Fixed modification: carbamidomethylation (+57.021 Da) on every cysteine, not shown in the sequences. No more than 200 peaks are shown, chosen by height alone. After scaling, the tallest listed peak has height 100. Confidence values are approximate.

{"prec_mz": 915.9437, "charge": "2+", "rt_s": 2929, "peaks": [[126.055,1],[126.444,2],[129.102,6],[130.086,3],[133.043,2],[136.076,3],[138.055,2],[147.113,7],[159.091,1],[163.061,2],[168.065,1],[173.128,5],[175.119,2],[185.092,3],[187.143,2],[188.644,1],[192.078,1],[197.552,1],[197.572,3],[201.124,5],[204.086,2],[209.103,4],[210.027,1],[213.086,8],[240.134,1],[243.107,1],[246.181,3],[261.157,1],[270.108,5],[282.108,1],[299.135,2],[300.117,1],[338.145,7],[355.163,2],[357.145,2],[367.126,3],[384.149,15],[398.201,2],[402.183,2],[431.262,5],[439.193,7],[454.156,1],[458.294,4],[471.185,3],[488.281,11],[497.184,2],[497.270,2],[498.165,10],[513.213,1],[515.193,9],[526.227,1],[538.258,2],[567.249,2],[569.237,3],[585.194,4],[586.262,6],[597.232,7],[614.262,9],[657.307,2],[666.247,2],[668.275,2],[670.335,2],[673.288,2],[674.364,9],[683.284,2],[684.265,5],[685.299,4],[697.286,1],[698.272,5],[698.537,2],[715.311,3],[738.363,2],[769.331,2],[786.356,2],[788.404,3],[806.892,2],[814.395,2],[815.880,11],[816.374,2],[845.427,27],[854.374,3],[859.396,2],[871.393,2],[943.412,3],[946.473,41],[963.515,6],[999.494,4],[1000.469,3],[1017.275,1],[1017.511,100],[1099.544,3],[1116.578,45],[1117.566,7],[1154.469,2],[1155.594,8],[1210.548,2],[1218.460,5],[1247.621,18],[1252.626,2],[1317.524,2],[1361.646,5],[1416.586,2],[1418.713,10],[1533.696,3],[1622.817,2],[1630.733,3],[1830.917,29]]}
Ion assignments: 129.10 is y1-H2O; 130.09 is y1-NH3; 147.11 is y1; 159.09 is imm. W; 173.13 is a2; 185.09 is SP internal; 201.12 is b2; 213.09 is PD internal; 243.11 is GGQ internal; 246.18 is y2; 270.11 is PDG internal; 282.11 is SPD-H2O internal; 300.12 is SPD internal; 384.15 is PDGN internal; 402.18 is GNMV internal; 431.26 is y4; 488.28 is y5; 515.19 is PDGNM internal; 567.25 is b6-NH3; 614.26 is PDGNMV internal; 674.36 is y6; 697.29 is b7-H2O; 698.27 is b7-NH3; 715.31 is b7; 788.40 is y7; 806.89 is y16-H2O++; 815.88 is y16++; 845.43 is y8; 859.40 is y17++; 946.47 is y9; 999.49 is y10-H2O; 1000.47 is y10-NH3; 1017.51 is y10; 1099.54 is y11-NH3; 1116.58 is y11; 1247.62 is y12; 1361.65 is y13; 1533.70 is y15
Candidate: ISPDGNMVATGNWGGQVK
Estimated probability: 99%
Other possibilities: none close
PTMs: none
Molecular formula: C78H123N23O26S
Intensity explained: 63%
Bonds covered: 15 of 17
Organism: Sordaria macrospora
Order not shown by the fragments: D4-G5, G15-Q16

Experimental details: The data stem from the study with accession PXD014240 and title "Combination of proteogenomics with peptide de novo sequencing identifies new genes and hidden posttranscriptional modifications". Sample: Sordaria macrospora. Sample details: strain: R19027 (wild type); genotype: wild type; genome: PRJNA391581; material: mycelium; time: 7 days; medium: BMM liquid medium; method: trypsin digestion, pH 8. Proteolysis was carried out with trypsin.